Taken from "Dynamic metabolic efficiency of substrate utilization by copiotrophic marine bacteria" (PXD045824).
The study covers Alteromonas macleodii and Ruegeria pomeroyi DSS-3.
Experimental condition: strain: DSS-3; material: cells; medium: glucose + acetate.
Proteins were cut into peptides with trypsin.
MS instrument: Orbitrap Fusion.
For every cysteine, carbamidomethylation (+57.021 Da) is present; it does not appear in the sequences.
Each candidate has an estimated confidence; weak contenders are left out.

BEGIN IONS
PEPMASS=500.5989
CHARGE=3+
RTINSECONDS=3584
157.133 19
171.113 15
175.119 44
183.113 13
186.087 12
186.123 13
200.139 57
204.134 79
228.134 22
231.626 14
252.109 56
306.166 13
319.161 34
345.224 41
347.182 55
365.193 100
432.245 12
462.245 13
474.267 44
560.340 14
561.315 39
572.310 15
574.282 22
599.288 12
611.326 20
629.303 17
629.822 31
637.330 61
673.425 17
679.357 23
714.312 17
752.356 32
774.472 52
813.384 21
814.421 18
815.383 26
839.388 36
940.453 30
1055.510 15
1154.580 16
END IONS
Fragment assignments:
204.13 y2+
319.16 y3+
629.82 y11++
679.36 y12++
572.31 y10++
186.12 y2-H2O+
432.25 y4+
Suggested sequence: AAVDQARQDIIDGK
Certainty: 90%
Theoretical neutral mass: 1498.7740 Da | Error: +0.6 ppm | Share of listed intensity explained: 17% | Cleavages seen: 6 of 13 | Protein match: Sugar ABC transporter, periplasmic sugar-binding protein (SPO0379, Q5LXG2) | Residues: 302-315 | Protein's organism: Ruegeria pomeroyi | Order taken from the database: Q5-I10, G13-K14